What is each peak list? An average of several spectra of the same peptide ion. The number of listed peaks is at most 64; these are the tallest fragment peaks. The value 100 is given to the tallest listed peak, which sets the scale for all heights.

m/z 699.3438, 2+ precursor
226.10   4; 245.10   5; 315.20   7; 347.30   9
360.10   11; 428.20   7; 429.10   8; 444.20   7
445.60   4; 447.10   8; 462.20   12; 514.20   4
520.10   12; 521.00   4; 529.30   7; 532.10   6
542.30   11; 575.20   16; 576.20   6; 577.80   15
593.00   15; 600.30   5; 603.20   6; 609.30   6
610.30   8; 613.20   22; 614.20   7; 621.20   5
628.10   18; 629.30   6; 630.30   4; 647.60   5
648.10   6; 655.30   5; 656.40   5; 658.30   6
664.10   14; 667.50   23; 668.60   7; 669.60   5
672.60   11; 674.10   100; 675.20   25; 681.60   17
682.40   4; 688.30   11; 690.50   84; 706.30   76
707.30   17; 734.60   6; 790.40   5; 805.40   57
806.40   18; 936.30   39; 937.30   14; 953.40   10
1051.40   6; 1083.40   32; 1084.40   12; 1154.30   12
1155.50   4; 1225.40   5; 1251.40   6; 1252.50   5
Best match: ATAAM[Oxidation]MVPFDSIK, probability 85% / ATAAMM[Oxidation]VPFDSIK, probability 15%
PTMs: oxidation on M5; Formula: C61H100N14O19S2; Explained intensity: 70%; Backbone bonds with an ion: 8 of 12; Organism: Escherichia coli; Order taken from the database: A1-T2, M5-M6, F9-D10, S11-I12
What each peak is (best match):
  347.30 y_3
  609.30 y_5
  706.30 y_6
  805.40 y_7
  1083.40 y_9
  542.30 y_9^2
  1154.30 y_10
  577.80 y_10^2
  1225.40 y_11
  613.20 y_11^2
  315.20 b_4
  593.00 b_6
  1051.40 b_10
  1251.40 b_12
  688.30 y_6-18
  226.10 b_3-18
  575.20 b_6-18
  674.10 b_7-18
  462.20 y_4 or b_5
  664.10 y_12^2 or a_7
  936.30 y_8 or b_9
  690.50 parent-18^2
  576.20 b_6-18 isotope
  675.20 b_7-18 isotope
  707.30 y_6 isotope
  806.40 y_7 isotope
  1084.40 y_9 isotope
  1155.50 y_10 isotope
  1252.50 b_12 isotope

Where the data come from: Biological source: Escherichia coli. The spectra were recorded with CID fragmentation. Fragment m/z values are accurate only to about 0.5.